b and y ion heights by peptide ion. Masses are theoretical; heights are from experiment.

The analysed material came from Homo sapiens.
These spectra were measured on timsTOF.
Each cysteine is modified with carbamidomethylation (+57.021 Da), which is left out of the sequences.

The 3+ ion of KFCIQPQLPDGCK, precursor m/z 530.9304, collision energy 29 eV
```text
276.171   16.8 [b2]
288.626   39.1 [y5²⁺]
339.176   36.1 [b5²⁺]
364.165   23.8 [y3]
436.201   15.0 [b3]
457.724   19.8 [y8²⁺]
479.192   33.8 [y4]
549.285   25.1 [b4]
576.245   100.0 [y5]
677.344   39.6 [b5]
689.329   34.1 [y6]
774.397   25.1 [b6]
817.387   14.0 [y7]
902.455   14.5 [b7]
914.440   27.3 [y8]
1015.539   11.0 [b8]
```

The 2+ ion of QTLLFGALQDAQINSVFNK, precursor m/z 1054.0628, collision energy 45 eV
```text
261.156   56.2 [y2]
343.198   51.6 [b3]
408.224   84.6 [y3]
456.282   54.6 [b4]
594.325   62.3 [y5]
603.350   83.8 [b5]
660.372   56.2 [b6]
708.367   76.2 [y6]
731.409   87.7 [b7]
821.452   100.0 [y7]
844.493   35.4 [b8]
949.510   42.3 [y8]
972.551   46.9 [b9]
1020.547   60.8 [y9]
1087.578   23.8 [b10]
1135.574   23.1 [y10]
1263.633   36.9 [y11]
1376.717   65.4 [y12]
1504.775   50.0 [y14]
1513.801   30.8 [b14]
1651.844   34.6 [y15]
```

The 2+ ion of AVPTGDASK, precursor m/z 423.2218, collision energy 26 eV
```text
234.145   41.9 [y2]
305.182   76.3 [y3]
420.209   73.1 [y4]
477.230   56.2 [y5]
541.262   37.5 [b6]
578.278   77.5 [y6]
675.331   100.0 [y7]
774.399   61.2 [y8]
```

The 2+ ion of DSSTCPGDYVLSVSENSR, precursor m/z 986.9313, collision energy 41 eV
```text
290.098   11.9 [b3]
376.194   15.3 [y3]
391.146   29.9 [b4]
505.237   18.4 [y4]
551.177   47.5 [b5]
592.269   100.0 [y5]
648.229   18.0 [b6]
691.337   23.4 [y6]
705.251   9.4 [b7]
778.369   47.3 [y7]
820.278   15.5 [b8]
891.453   36.8 [y8]
983.341   13.0 [b9]
990.521   9.8 [y9]
1082.410   11.7 [b10]
1153.585   18.0 [y10]
1195.494   5.4 [b11]
1268.612   8.8 [y11]
1282.526   13.8 [b12]
1325.633   12.1 [y12]
1381.594   7.7 [b13]
1422.686   11.5 [y13]
1582.717   19.0 [y14]
1683.764   10.3 [y15]
```

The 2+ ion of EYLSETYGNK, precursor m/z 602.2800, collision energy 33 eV
```text
293.113   84.6 [b2]
481.241   24.3 [y4]
582.288   49.3 [y5]
711.331   80.1 [y6]
723.320   34.6 [b6]
798.363   100.0 [y7]
911.447   73.5 [y8]
```

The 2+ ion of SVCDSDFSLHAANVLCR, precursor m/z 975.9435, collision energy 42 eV
```text
448.234   57.5 [y3]
661.345   100.0 [y5]
732.382   75.5 [y6]
898.325   77.6 [b8]
940.478   61.7 [y8]
1219.505   66.0 [b11]
1290.542   93.6 [b12]
```

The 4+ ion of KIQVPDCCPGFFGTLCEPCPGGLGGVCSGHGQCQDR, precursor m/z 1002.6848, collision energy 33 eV
```text
370.245   43.9 [b3]
469.313   48.3 [b4]
549.757   84.1 [b9²⁺]
651.802   51.7 [b11²⁺]
681.393   47.2 [b6]
725.336   33.0 [b12²⁺]
763.315   60.4 [y6]
804.371   61.0 [b14²⁺]
841.424   17.0 [b7]
860.913   52.7 [b15²⁺]
871.378   24.7 [y17²⁺]
940.928   53.9 [b16²⁺]
999.920   70.9 [y19²⁺]
1001.454   39.0 [b8]
1005.450   83.0 [b17²⁺]
1064.441   51.1 [y20²⁺]
1133.991   49.4 [b19²⁺]
1144.457   100.0 [y21²⁺]
1200.999   31.9 [y22²⁺]
1280.033   25.3 [y24²⁺]
1296.081   50.0 [b23²⁺]
1353.567   21.4 [y25²⁺]
1417.570   42.8 [y13]
1449.665   25.3 [b12]
1506.687   59.9 [b13]
```

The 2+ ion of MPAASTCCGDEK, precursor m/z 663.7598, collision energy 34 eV
```text
229.101   33.3 [b2]
276.155   19.7 [y2]
300.138   40.5 [b3]
371.175   100.0 [b4]
448.204   29.6 [y4]
458.207   23.4 [b5]
559.254   17.4 [b6]
608.234   24.5 [y5]
719.285   14.2 [b7]
768.265   24.5 [y6]
869.313   24.8 [y7]
879.316   22.8 [b8]
956.345   33.3 [y8]
1027.382   62.1 [y9]
1051.364   19.7 [b10]
1098.419   35.6 [y10]
1180.407   7.1 [b11]
1195.472   11.1 [y11]
```

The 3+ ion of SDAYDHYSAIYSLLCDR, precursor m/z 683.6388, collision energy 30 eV
```text
274.103   36.4 [b3]
290.146   58.2 [y2]
450.177   49.1 [y3]
463.724   71.5 [y7²⁺]
563.261   100.0 [y4]
676.345   44.2 [y5]
687.286   20.0 [b12²⁺]
689.253   41.8 [b6]
763.377   44.2 [y6]
800.370   25.5 [b14²⁺]
852.316   29.7 [b7]
888.406   30.3 [y14²⁺]
926.440   27.9 [y7]
939.348   46.7 [b8]
1010.385   60.0 [b9]
1123.469   53.3 [b10]
1197.593   27.3 [y10]
1286.532   22.4 [b11]
```